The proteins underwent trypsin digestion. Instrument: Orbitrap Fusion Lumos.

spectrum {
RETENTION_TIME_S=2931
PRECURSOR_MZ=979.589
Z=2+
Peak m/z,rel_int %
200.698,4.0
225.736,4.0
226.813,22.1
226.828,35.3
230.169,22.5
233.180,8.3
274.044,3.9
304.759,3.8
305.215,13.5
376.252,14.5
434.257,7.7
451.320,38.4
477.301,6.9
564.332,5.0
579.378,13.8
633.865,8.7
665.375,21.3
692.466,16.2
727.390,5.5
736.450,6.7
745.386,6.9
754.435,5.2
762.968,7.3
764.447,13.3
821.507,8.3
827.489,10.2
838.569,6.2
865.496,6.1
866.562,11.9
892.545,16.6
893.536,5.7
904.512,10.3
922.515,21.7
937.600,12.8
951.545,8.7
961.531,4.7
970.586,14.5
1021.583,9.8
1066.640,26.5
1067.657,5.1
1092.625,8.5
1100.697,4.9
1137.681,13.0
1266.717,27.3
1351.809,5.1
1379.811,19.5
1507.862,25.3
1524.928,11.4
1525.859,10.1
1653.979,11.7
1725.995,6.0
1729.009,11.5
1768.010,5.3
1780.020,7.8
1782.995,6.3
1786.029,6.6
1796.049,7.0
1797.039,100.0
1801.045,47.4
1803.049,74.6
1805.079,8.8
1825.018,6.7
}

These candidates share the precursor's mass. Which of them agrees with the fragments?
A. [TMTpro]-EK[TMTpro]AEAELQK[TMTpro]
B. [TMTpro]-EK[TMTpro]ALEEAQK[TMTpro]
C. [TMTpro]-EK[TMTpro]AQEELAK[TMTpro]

A, namely [TMTpro]-EK[TMTpro]AEAELQK[TMTpro]. Matched b and y fragment ions: 19 for A, 12 for B and 11 for C.

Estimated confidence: high, 99%
Annotated peaks: 451.320: y1; 579.378: y2; 692.466: y3; 821.507: y4; 892.545: y5; 1021.583: y6; 1092.625: y7; 1524.928: y8; 762.968: y8²⁺; 434.257: b1; 866.562: b2; 937.600: b3; 1066.640: b4; 1137.681: b5; 1266.717: b6; 633.865: b6²⁺; 1379.811: b7; 1507.862: b8; 754.435: b8²⁺; 838.569: a2; 1351.809: a7; 970.586: p-H2O²⁺; 305.215: whole tag